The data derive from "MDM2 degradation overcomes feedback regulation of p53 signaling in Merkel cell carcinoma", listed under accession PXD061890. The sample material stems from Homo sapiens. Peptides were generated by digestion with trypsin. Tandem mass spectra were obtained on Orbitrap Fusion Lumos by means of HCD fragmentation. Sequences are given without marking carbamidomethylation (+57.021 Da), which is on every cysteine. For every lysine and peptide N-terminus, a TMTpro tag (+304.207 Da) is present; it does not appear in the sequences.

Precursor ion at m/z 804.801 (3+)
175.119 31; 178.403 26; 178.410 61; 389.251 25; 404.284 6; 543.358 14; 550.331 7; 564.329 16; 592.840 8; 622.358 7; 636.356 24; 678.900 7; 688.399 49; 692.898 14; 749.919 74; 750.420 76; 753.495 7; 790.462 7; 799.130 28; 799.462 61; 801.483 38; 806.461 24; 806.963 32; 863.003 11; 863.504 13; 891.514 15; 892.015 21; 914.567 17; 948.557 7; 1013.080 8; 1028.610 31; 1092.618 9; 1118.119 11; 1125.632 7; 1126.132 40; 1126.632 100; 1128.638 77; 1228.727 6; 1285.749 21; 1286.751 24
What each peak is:
175.119  y(1) +R
389.251  y(3) +TI
688.399  y(6) +GLE
801.483  y(7) +L
914.567  y(8) +L
1028.610  y(9) +N
1228.727  y(11) +SL
1285.749  y(12) +G
404.284  b(1) +V
564.329  b(7)++
592.840  b(8)++ +G
636.356  b(9)++ +S
692.898  b(10)++ +L
749.919  b(11)++ +N
806.461  b(12)++ +L
863.003  b(13)++ +L
891.514  b(14)++ +G
543.358  b(2)-NH3
753.495  b(4)-NH3
799.130  parent-NH3+++
750.420  b(11)++ 13C
799.462  parent-NH3+++ 13C
806.963  b(12)++ 13C
863.504  b(13)++ 13C
892.015  b(14)++ 13C
1286.751  y(12) 13C
Peptide matches:
- VRPLNNEGSLNLLGLETIR, probability 99%
Mods: only the fixed ones; Source protein: Serine/threonine-protein kinase MRCK alpha (CDC42BPA, Q5VT25); Precursor neutral mass: 2411.381 Da; Residues whose order the peaks leave open: R2-E7, L15-E16, T17-I18